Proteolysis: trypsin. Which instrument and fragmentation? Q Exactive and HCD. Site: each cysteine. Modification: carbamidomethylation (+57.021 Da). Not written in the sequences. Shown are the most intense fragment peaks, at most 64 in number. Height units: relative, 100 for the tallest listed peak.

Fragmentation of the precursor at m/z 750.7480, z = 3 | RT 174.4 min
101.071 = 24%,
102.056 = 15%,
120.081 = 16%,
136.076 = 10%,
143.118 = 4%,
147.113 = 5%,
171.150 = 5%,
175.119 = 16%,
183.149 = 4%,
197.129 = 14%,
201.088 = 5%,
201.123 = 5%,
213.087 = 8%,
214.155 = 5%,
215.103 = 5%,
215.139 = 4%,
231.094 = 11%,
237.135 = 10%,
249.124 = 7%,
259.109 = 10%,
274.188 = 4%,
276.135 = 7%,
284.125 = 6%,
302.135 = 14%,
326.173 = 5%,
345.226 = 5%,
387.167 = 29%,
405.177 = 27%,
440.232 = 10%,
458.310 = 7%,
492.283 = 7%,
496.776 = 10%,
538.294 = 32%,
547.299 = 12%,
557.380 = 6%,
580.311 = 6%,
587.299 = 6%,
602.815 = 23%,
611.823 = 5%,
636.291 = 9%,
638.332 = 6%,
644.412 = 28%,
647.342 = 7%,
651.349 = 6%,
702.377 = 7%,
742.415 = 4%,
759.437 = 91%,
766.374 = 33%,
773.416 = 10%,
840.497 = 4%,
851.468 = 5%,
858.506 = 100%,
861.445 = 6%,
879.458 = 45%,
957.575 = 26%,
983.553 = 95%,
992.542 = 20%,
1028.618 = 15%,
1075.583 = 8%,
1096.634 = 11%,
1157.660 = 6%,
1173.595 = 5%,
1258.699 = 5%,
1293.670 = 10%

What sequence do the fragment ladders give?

The precursor at m/z 750.7480, charge 3+, has a neutral mass of 2249.222 Da.

From the C-terminus, the y series, with water plus one proton (19.018) as its origin:
y1 175.119: +156.101 = R
y2 274.188: +99.069 = V
y3 345.226: +71.038 = A
y4 458.310: +113.084 = L/I
y5 557.380: +99.070 = V
y6 644.412: +87.032 = S
y7 759.437: +115.025 = D
y8 858.506: +99.069 = V
y9 957.575: +99.069 = V
y10 1028.618: +71.043 = A
y11 1157.660: +129.042 = E
y12 1258.699: +101.039 = T
How far from the last y ion to MH+? 991.53 = an open gap

b series, N-terminal end first, starting from the mass of a proton (1.007):
b2 237.135: +236.128 = possibly H + V (order not shown)
b? 580.311: +343.176 = an open gap
b? 651.349: +71.038 = A
b? 766.374: +115.025 = D
b? 879.458: +113.084 = L/I
b? 992.542: +113.084 = L/I
b? 1293.670: +301.128 = an open gap

What the steps support is [gap 236.128][gap 343.176]ADLLTEAVVDSVLAVR; they leave the rest open. Each L may be isoleucine.

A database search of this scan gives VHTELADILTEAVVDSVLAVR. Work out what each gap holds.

236.128: VH, 236.127 by calculation
343.176: TEL, 343.174 by calculation
The whole peptide comes to 2249.227 Da, against 2249.222 measured.

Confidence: 99%
Peak labels:
175.119	y1
274.188	y2
345.226	y3
458.310	y4
557.380	y5
644.412	y6
759.437	y7
858.506	y8
957.575	y9
1028.618	y10
1157.660	y11
1258.699	y12
237.135	b2
580.311	b5
651.349	b6
326.173	b6++
766.374	b7
879.458	b8
440.232	b8++
992.542	b9
496.776	b9++
547.299	b10++
611.823	b11++
1293.670	b12
647.342	b12++
742.415	y7-NH3
840.497	y8-H2O
861.445	b8-H2O
1075.583	b10-H2O
538.294	b10-H2O++
602.815	b11-H2O++
638.332	b12-H2O++
851.468	a8
197.129	int(LT-H2O)
201.088	int(EA)
215.103	int(VD)
215.139	int(LT)
284.125	int(TEA-H2O)
302.135	int(TEA)
102.056	immonium E